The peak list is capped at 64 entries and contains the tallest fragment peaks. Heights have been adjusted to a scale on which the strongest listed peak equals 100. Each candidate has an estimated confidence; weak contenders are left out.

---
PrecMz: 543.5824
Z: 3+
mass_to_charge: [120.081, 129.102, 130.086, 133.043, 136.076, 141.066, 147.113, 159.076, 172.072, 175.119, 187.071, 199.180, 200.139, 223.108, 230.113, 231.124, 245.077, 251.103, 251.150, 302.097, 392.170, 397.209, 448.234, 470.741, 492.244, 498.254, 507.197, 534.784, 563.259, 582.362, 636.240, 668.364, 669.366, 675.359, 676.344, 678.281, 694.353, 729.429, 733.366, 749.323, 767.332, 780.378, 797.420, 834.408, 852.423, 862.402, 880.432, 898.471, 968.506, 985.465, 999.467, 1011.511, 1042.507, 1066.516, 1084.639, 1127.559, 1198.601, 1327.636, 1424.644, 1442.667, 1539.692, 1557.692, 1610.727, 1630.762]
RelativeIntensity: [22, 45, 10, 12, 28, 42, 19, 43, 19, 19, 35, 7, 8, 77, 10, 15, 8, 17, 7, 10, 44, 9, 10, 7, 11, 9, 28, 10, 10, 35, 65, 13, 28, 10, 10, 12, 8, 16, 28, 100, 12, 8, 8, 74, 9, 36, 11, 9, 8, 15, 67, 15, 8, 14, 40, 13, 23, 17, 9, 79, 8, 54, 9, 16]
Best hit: ADDEAKHLLEDC(cam)GR
Confidence: secure
Mods: carbamidomethylation on C12
Molecular formula: C65H105N21O26S
Calculated monoisotopic mass: 1627.7260 Da
Mass error: -0.4 ppm
Intensity explained: 47%
Precursor neutral mass: 1627.725 Da
Residues the ladder does not order: C12-G13
Interpreted peaks: [(133.043, "C(cam) immonium"), (159.076, "a2"), (175.119, "y1"), (187.071, "b2"), (200.139, "internal-AK"), (245.077, "internal-DE"), (251.150, "internal-HL"), (302.097, "b3"), (392.170, "y3"), (507.197, "y4"), (636.240, "y5"), (749.323, "y6"), (767.332, "b7"), (862.402, "y7"), (999.467, "y8"), (1127.559, "y9"), (1198.601, "y10"), (1327.636, "y11"), (1424.644, "y12-H2O"), (1442.667, "y12"), (1539.692, "y13-H2O"), (1557.692, "y13")]

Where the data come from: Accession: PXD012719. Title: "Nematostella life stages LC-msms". Source organism: Nematostella vectensis. For digestion, trypsin was used. The data come from Q Exactive. Charge deconvolution was applied to those fragments whose charge was readable.